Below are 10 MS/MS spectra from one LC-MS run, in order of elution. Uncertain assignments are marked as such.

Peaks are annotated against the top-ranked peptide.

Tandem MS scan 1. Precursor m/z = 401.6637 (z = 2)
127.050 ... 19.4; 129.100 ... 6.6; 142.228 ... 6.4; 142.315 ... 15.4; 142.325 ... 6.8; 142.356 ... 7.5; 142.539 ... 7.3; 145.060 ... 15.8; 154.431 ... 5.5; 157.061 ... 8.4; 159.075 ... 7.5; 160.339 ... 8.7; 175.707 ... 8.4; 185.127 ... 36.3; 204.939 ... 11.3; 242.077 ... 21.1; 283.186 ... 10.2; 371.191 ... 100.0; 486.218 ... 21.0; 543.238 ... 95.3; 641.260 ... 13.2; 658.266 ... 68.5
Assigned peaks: 127.050 -> b2-H2O+, 145.060 -> b2+, 185.127 -> y1+, 242.077 -> b3-H2O+, 371.191 -> y3+, 486.218 -> y4+, 543.238 -> y5+, 658.266 -> y6+
Possible sequences: {"GSDGDGER(+10)": 0.99}
PTMs: a heavy SILAC label on R8
Monoisotopic mass: 801.3128 Da
Matched intensity: 75%
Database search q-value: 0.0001

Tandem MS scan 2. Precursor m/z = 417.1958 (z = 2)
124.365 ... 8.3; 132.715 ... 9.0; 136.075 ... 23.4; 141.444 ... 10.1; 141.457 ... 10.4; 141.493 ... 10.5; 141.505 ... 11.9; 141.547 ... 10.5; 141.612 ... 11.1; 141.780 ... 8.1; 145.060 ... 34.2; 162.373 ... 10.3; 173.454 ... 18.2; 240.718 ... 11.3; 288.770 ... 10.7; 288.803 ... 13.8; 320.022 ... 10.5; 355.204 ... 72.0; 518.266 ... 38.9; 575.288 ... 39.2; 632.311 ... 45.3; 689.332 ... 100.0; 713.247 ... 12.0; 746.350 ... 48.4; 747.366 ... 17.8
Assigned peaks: 136.075 -> Imm-Y, 145.060 -> b2+, 355.204 -> y3+, 518.266 -> y4+, 575.288 -> y5+, 632.311 -> y6+, 689.332 -> y7+, 746.350 -> y8+
Possible sequences: {"SGGGGYSSR(+6)": 0.99}
PTMs: a heavy SILAC label on R9
Monoisotopic mass: 832.3771 Da
Matched intensity: 67%
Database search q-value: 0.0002

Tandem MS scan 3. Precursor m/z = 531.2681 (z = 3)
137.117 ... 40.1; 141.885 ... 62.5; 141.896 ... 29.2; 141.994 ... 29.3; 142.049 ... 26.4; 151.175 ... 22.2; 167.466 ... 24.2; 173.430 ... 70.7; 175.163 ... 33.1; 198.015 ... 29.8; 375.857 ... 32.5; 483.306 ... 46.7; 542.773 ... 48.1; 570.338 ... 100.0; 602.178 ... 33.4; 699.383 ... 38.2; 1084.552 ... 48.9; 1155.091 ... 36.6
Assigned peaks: 137.117 -> y1-H2O+, 483.306 -> y5+, 542.773 -> y11++, 570.338 -> y6+, 699.383 -> y7+, 1084.552 -> y11+
Possible sequences: {"NQEK(+8)PSNSESSLGAK(+8)": 0.90}
PTMs: a heavy SILAC label on K4 and a heavy SILAC label on K15
Monoisotopic mass: 1590.7820 Da
Matched intensity: 43%
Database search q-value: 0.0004

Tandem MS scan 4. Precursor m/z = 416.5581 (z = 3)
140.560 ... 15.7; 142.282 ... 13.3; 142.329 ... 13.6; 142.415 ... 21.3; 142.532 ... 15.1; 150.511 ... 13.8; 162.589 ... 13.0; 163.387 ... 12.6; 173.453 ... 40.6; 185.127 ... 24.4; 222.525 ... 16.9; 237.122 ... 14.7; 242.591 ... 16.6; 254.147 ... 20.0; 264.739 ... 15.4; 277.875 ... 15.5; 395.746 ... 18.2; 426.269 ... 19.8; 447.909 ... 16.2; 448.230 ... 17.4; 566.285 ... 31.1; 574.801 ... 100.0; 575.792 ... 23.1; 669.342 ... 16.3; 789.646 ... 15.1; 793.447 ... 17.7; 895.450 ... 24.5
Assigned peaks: 185.127 -> y1+, 426.269 -> y3+, 448.230 -> y7++, 566.285 -> y9-NH3++, 574.801 -> y9++, 895.450 -> y7+
Possible sequences: {"VSR(+10)PENEQLR(+10)": 0.50}

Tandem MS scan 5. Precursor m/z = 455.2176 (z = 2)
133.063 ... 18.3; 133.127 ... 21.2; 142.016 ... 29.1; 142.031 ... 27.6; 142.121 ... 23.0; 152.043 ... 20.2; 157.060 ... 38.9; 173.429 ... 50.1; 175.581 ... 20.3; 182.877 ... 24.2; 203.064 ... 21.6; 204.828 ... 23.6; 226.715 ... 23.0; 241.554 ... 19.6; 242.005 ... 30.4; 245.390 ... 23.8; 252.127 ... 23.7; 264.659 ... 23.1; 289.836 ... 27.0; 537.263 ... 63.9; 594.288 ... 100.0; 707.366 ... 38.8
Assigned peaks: 133.127 -> y1-H2O+, 203.064 -> b2+, 537.263 -> y4+, 594.288 -> y5+, 707.366 -> y6+
Possible sequences: {"SDLGPC(cam)EK(+4)": 0.80}

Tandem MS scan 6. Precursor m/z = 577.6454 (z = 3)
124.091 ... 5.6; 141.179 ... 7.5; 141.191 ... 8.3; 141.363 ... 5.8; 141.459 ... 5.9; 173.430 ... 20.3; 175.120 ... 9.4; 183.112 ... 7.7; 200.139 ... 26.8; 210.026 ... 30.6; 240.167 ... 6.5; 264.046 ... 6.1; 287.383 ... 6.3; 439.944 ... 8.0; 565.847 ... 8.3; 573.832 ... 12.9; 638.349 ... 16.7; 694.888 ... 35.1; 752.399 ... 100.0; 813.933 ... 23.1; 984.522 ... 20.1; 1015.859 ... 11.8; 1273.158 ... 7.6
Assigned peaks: 200.139 -> a2+, 573.832 -> y9++, 638.349 -> y10++, 694.888 -> y11++, 752.399 -> y12++, 984.522 -> y8+
Possible sequences: {"NLDIER(+6)PTYTNLNR(+6)": 0.90}
PTMs: a heavy SILAC label on R6 and a heavy SILAC label on R14
Monoisotopic mass: 1729.9150 Da
Matched intensity: 54%
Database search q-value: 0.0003

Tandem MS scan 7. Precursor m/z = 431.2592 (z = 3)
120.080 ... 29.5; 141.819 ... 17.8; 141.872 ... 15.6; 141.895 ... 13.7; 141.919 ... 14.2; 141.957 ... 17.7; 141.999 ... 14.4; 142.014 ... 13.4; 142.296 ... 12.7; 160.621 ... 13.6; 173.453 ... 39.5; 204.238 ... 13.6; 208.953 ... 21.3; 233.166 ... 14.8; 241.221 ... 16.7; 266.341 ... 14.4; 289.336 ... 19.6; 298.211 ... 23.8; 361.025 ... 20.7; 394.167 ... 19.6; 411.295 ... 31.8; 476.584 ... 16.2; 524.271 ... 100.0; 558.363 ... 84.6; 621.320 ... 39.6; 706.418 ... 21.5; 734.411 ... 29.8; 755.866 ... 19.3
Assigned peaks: 120.080 -> Imm-F, 298.211 -> y2+, 411.295 -> y3+, 524.271 -> b4+, 558.363 -> y4+, 621.320 -> b5+, 734.411 -> b6+
Possible sequences: {"IR(+10)EDPLFIIR(+10)": 0.99}
PTMs: a heavy SILAC label on R2 and a heavy SILAC label on R10
Monoisotopic mass: 1290.7563 Da
Matched intensity: 48%
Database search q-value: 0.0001

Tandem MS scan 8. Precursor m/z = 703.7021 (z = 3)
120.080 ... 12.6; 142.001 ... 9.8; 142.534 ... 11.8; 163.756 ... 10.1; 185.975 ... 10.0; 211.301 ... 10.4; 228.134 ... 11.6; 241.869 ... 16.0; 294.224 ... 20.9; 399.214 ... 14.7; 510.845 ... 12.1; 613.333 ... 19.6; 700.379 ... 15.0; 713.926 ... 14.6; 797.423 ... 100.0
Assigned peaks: 120.080 -> Imm-F, 228.134 -> b2+, 294.224 -> y2+, 399.214 -> y6++, 700.379 -> y5+, 797.423 -> y6+
Possible sequences: {"INETFVDK(+4)DFVPYQDIR(+6)": 0.85}
PTMs: a SILAC label on K8 and a heavy SILAC label on R17
Monoisotopic mass: 2108.0824 Da
Matched intensity: 60%
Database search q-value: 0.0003

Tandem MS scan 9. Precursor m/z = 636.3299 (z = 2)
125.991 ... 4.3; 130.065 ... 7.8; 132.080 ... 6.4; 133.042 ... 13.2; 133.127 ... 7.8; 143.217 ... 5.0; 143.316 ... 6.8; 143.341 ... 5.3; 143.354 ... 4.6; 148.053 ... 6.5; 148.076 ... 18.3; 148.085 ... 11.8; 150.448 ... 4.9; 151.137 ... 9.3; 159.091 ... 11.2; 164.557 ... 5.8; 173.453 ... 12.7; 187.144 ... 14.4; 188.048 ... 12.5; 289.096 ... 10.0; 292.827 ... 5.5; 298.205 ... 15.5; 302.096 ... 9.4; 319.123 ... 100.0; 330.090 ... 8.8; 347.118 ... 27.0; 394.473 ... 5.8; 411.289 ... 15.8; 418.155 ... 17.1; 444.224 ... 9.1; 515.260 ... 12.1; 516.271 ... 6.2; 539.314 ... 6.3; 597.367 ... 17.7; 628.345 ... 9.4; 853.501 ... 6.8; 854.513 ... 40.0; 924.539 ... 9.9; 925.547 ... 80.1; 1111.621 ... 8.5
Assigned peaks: 133.042 -> a1+, 133.127 -> y1-H2O+, 151.137 -> y1+, 159.091 -> Imm-W, 298.205 -> y2+, 319.123 -> a2+, 347.118 -> b2+, 411.289 -> y3+, 418.155 -> b3+, 444.224 -> GSLW internal, 597.367 -> y4+, 854.513 -> y7+, 925.547 -> y8+, 1111.621 -> y9+
Possible sequences: {"C(cam)WAGSLWLFK(+4)": 0.99}
PTMs: carbamidomethylation on C1 and a SILAC label on K10
Monoisotopic mass: 1270.6471 Da
Matched intensity: 63%
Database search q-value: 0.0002

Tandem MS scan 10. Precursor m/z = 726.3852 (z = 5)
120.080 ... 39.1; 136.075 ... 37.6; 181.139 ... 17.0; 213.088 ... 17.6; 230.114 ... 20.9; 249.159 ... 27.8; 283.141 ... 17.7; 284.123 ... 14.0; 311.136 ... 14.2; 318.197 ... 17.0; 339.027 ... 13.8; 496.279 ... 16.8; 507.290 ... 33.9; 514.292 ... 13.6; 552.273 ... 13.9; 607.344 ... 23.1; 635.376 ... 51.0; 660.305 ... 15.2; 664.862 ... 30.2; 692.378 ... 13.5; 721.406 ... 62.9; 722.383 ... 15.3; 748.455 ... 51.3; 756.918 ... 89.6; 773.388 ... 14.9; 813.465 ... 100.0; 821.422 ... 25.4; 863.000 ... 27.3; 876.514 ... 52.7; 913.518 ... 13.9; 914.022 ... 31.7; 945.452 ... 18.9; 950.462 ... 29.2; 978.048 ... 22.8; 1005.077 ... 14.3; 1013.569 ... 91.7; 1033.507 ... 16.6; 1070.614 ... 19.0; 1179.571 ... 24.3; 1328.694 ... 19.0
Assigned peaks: 120.080 -> Imm-F, 136.075 -> Imm-Y, 181.139 -> y1+, 230.114 -> TQ internal, 283.141 -> FY-CO internal, 311.136 -> FY internal, 318.197 -> y2+, 507.290 -> y8++, 607.344 -> y10++, 635.376 -> y5+, 664.862 -> y11++, 692.378 -> b6+, 721.406 -> y12++, 748.455 -> y6+, 756.918 -> y13++, 813.465 -> y14++, 821.422 -> b7+, 863.000 -> y15++, 876.514 -> y7+, 913.518 -> y16++, 950.462 -> b8+, 978.048 -> y17++, 1013.569 -> y8+, 1033.507 -> b9-H2O+, 1179.571 -> b10+, 1328.694 -> y11+
Possible sequences: {"K(+4)DTLTEEETQFYIAETVLAIDSIHQLGFIHR(+6)": 0.99}
PTMs: a SILAC label on K1 and a heavy SILAC label on R31
Monoisotopic mass: 3626.8866 Da
Matched intensity: 79%
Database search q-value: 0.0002

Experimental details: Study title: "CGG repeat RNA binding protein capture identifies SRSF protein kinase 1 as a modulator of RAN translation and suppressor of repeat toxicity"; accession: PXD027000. Origin (species): Homo sapiens. Triplex SILAC HEK293T, PP7-tagged RNA baits captured with PCP-3xFLAG on M2 FLAG beads; on-bead DTT reduction and trypsin digestion; 50 cm PepMap C18 nano-LC, 180 min gradient; Orbitrap Fusion. Sample conditions: strain: HEK293T; material: cells; extract: FLAG pull-down of PP7-tagged RNA. Protease for the digest: trypsin. MS/MS on Orbitrap Fusion, fragmentation by HCD.